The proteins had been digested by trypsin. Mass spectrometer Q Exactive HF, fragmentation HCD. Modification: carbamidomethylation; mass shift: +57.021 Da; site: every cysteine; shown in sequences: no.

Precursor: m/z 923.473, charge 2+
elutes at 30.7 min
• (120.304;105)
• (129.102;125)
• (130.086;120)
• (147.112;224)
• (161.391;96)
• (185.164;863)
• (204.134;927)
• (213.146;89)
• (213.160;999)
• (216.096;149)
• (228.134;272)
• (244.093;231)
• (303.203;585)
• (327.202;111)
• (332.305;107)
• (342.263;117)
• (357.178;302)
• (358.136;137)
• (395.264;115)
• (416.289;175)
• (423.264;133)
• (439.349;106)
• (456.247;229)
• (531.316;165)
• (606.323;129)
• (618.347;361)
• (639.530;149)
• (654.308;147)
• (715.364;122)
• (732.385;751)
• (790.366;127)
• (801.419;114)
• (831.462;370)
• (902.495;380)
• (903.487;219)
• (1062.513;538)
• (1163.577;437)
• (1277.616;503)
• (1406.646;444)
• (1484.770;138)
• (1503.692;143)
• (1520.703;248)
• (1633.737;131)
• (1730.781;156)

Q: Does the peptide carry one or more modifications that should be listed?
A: The answer is no.

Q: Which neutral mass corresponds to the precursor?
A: With 1.00728 as the proton mass, (m/z − 1.00728) × 2 = 1844.931 Da.

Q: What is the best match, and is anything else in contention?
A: LVINENTCAVNSDIVGK, very strong

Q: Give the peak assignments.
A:
147.112	y1
204.134	y2
303.203	y3
416.289	y4
531.316	y5
618.347	y6
732.385	y7
831.462	y8
902.495	y9
1062.513	y10
1163.577	y11
1277.616	y12
1406.646	y13
1520.703	y14
213.160	b2
129.102	y1-18
130.086	y1-17
715.364	y7-17
1503.692	y14-17
423.264	b4-17
185.164	a2
216.096	int NT
228.134	int IN
244.093	int NE
327.202	int VIN
357.178	int INE
358.136	int NEN
456.247	int VINE

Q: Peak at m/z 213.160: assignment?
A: The signal at m/z 213.160 corresponds to b2, namely the first 2 residues (LV), charge 1+.

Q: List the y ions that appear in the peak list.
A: y1, y2, y3, y4, y5, y6, y7, y8, y9, y10, y11, y12, y13 and y14.

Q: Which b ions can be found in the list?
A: b2.

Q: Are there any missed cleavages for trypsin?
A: No.